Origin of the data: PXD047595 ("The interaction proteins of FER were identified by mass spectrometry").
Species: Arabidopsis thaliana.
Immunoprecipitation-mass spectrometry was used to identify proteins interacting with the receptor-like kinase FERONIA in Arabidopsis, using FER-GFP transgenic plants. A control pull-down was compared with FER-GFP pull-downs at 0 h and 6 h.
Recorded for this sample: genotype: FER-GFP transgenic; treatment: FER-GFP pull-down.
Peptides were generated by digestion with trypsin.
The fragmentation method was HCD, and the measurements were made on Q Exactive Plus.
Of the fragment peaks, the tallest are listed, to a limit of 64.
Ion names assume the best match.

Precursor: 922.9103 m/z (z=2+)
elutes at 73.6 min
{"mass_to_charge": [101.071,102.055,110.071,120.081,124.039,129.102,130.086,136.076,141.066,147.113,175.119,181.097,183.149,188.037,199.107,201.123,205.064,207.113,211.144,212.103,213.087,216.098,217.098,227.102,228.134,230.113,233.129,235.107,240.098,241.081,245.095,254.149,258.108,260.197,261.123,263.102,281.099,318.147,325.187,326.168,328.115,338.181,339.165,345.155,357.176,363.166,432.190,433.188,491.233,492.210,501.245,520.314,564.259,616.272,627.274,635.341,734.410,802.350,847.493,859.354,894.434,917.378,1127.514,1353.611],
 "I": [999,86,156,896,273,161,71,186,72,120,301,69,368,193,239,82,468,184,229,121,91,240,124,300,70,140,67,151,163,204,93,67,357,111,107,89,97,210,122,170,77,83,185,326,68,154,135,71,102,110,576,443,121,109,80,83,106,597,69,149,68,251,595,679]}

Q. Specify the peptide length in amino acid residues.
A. It has 14 residues.

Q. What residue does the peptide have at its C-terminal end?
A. Arginine [R].

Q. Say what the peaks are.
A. 175.119: y1; 338.181: y2; 501.245: y3; 616.272: y4; 802.350: y5; 917.378: y6; 1127.514: y8; 564.259: y8 2+; 1353.611: y10; 235.107: b2; 363.166: b3; 492.210: b4; 217.098: b2-H2O; 345.155: b3-H2O; 207.113: a2; 183.149: int. PI-CO; 199.107: int. EP-CO; 211.144: int. PI; 216.098: int. SQ; 227.102: int. EP; 230.113: int. QE-CO; 240.098: int. QE-H2O; 258.108: int. QE; 326.168: int. PID; 627.274: int. PIDWD; 101.071: imm Q; 102.055: imm E; 120.081: imm F; 136.076: imm Y

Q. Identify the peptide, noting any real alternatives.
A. FSQEPEPIDWDYYR
Match confidence: 0.99

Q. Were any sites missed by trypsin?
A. None.

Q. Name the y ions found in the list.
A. y1, y2, y3, y4, y5, y6, y8 and y10.

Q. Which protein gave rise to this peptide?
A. ATP synthase subunit d, mitochondrial (At3g52300, Q9FT52), residues 55 to 68 (shared; other genes: 1).

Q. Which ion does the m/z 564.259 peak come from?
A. m/z 564.259 is due to y8 2+, that is, the last 8 residues (PIDWDYYR), charge 2+.